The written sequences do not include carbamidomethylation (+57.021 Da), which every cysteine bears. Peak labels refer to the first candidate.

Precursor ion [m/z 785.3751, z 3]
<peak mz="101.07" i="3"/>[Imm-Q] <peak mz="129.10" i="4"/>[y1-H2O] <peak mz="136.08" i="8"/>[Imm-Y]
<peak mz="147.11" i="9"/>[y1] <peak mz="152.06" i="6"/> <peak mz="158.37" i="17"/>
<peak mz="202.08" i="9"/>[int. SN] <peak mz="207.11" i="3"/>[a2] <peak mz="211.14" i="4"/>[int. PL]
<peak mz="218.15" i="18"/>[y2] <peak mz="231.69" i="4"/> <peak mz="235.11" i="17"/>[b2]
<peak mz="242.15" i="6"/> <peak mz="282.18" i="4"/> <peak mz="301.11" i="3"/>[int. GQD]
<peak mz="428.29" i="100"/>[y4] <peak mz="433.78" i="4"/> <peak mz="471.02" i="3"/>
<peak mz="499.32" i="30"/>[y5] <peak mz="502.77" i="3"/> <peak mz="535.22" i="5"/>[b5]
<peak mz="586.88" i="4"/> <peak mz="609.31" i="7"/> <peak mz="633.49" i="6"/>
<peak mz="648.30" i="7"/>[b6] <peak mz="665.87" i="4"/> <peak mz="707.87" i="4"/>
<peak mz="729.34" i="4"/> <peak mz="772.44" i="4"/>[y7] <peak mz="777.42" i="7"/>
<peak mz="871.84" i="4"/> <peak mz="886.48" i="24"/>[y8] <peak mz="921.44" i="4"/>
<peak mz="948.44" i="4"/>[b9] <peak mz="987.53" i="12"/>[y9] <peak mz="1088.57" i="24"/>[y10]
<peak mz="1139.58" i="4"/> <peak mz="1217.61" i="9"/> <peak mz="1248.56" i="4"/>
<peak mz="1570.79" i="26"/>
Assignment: YAGQDIVSNASCTTNCLAPLAK [firm, 99%]
Mods: only the fixed ones
Elemental formula: C98H160N28O35S2
Backbone bonds with an ion: 12 of 21
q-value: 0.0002
Protein: Glyceraldehyde-3-phosphate dehydrogenase A (gapA, P0A9B4)
Protein positions: 139-160
Taxon: Escherichia coli
Observed mass: 2353.103 Da

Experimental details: The sample comes from Escherichia coli. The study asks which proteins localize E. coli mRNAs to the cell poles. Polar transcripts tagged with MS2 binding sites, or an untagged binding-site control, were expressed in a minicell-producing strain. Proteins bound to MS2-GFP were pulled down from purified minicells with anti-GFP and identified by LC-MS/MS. Experimental condition: strain: chi1488 (minicell-producing); material: minicells (cell poles); extract: anti-GFP pull-down of MS2-GFP-bound RNA, on-bead tryptic digest. The enzyme used for digestion was trypsin. What were the spectra measured on? Q Exactive Plus. Fragments with a clear isotope pattern were recalculated as singly charged ions.